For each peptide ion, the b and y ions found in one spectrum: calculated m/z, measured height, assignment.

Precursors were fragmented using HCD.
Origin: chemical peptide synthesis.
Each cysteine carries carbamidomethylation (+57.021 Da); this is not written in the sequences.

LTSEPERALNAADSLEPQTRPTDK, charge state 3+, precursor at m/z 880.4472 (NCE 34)
mz:147.113 ab:11 <y1>
mz:215.139 ab:15 <b2>
mz:431.214 ab:6 <b4>
mz:460.240 ab:8 <y4>
mz:471.754 ab:19 <y8++>
mz:556.291 ab:5 <b10++>
mz:591.809 ab:10 <b11++>
mz:717.389 ab:11 <y6>
mz:728.357 ab:4 <b14++>
mz:813.410 ab:9 <b7>
mz:845.448 ab:6 <y7>
mz:884.447 ab:5 <b8>
mz:942.500 ab:100 <y8>
mz:997.531 ab:12 <b9>
mz:1071.543 ab:18 <y9>
mz:1105.064 ab:8 <y20++>
mz:1182.611 ab:5 <b11>
mz:1213.101 ab:8 <y22++>
mz:1253.648 ab:8 <b12>
mz:1263.625 ab:6 <y23++>
mz:1271.659 ab:5 <y11>
mz:1386.686 ab:5 <y12>
mz:1455.707 ab:7 <b14>
mz:1457.723 ab:8 <y13>

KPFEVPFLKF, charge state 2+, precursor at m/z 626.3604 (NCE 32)
mz:166.086 ab:5 <y1>
mz:226.155 ab:13 <b2>
mz:294.181 ab:53 <y2>
mz:349.697 ab:5 <b6++>
mz:373.223 ab:5 <b3>
mz:407.265 ab:8 <y3>
mz:502.266 ab:5 <b4>
mz:543.821 ab:2 <b9++>
mz:554.334 ab:2 <y4>
mz:562.313 ab:10 <y9++>
mz:601.334 ab:45 <b5>
mz:651.386 ab:35 <y5>
mz:698.387 ab:3 <b6>
mz:750.455 ab:8 <y6>
mz:845.456 ab:52 <b7>
mz:879.497 ab:7 <y7>
mz:958.540 ab:100 <b8>
mz:1026.566 ab:15 <y8>
mz:1086.635 ab:3 <b9>
mz:1123.619 ab:25 <y9>

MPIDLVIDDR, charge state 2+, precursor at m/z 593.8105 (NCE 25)
mz:175.119 ab:9 <y1>
mz:229.101 ab:13 <b2>
mz:290.146 ab:29 <y2>
mz:342.185 ab:23 <b3>
mz:405.173 ab:9 <y3>
mz:457.212 ab:15 <b4>
mz:479.764 ab:4 <y8++>
mz:518.257 ab:28 <y4>
mz:528.290 ab:100 <y9++>
mz:570.296 ab:12 <b5>
mz:617.325 ab:29 <y5>
mz:669.364 ab:10 <b6>
mz:730.409 ab:22 <y6>
mz:782.448 ab:3 <b7>
mz:845.436 ab:50 <y7>
mz:897.475 ab:12 <b8>
mz:958.520 ab:32 <y8>
mz:1012.502 ab:2 <b9>
mz:1055.573 ab:23 <y9>

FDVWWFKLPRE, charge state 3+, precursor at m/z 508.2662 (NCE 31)
mz:148.060 ab:35 <y1>
mz:263.103 ab:43 <b2>
mz:401.214 ab:29 <y3>
mz:488.274 ab:29 <y7++>
mz:514.298 ab:29 <y4>
mz:581.314 ab:73 <y8++>
mz:630.848 ab:52 <y9++>
mz:642.393 ab:52 <y5>
mz:688.362 ab:100 <y10++>
mz:789.462 ab:52 <y6>
mz:975.541 ab:38 <y7>

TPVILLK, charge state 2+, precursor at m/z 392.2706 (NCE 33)
mz:147.113 ab:60 <y1>
mz:199.108 ab:18 <b2>
mz:260.197 ab:47 <y2>
mz:298.176 ab:14 <b3>
mz:341.747 ab:100 <y6++>
mz:373.281 ab:40 <y3>
mz:411.260 ab:13 <b4>
mz:486.365 ab:64 <y4>
mz:524.344 ab:5 <b5>
mz:585.433 ab:64 <y5>
mz:682.486 ab:28 <y6>

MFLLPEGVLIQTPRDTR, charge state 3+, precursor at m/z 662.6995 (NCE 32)
mz:175.119 ab:2 <y1>
mz:276.167 ab:39 <y2>
mz:279.116 ab:42 <b2>
mz:392.200 ab:32 <b3>
mz:505.284 ab:2 <b4>
mz:550.315 ab:2 <y9++>
mz:628.359 ab:9 <y11++>
mz:692.881 ab:4 <y12++>
mz:741.407 ab:100 <y13++>
mz:797.949 ab:14 <y14++>
mz:798.453 ab:10 <b14++>
mz:854.491 ab:14 <y15++>
mz:928.025 ab:3 <y16++>

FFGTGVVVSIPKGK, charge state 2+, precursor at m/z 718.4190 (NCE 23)
mz:147.113 ab:3 <y1>
mz:204.134 ab:10 <y2>
mz:295.144 ab:32 <b2>
mz:332.229 ab:3 <y3>
mz:352.166 ab:13 <b3>
mz:429.282 ab:100 <y4>
mz:453.213 ab:16 <b4>
mz:492.316 ab:1 <y10++>
mz:510.235 ab:7 <b5>
mz:542.366 ab:12 <y5>
mz:542.840 ab:7 <y11++>
mz:571.351 ab:59 <y12++>
mz:609.303 ab:27 <b6>
mz:629.398 ab:39 <y6>
mz:644.885 ab:20 <y13++>
mz:708.372 ab:19 <b7>
mz:728.466 ab:46 <y7>
mz:807.440 ab:11 <b8>
mz:827.535 ab:55 <y8>
mz:894.472 ab:4 <b9>
mz:926.603 ab:10 <y9>
mz:983.625 ab:25 <y10>
mz:1007.556 ab:7 <b10>
mz:1084.672 ab:6 <y11>
mz:1141.694 ab:30 <y12>

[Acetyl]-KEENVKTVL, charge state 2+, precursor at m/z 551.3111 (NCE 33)
mz:132.102 ab:33 <y1>
mz:171.113 ab:100 <b1>
mz:231.170 ab:40 <y2>
mz:300.155 ab:46 <b2>
mz:332.218 ab:5 <y3>
mz:429.198 ab:18 <b3>
mz:436.230 ab:47 <b7++>
mz:460.313 ab:45 <y4>
mz:485.764 ab:24 <b8++>
mz:543.241 ab:12 <b4>
mz:559.381 ab:13 <y5>
mz:642.309 ab:45 <b5>
mz:673.424 ab:11 <y6>
mz:770.404 ab:42 <b6>
mz:802.467 ab:12 <y7>
mz:871.452 ab:23 <b7>
mz:931.509 ab:22 <y8>
mz:970.520 ab:7 <b8>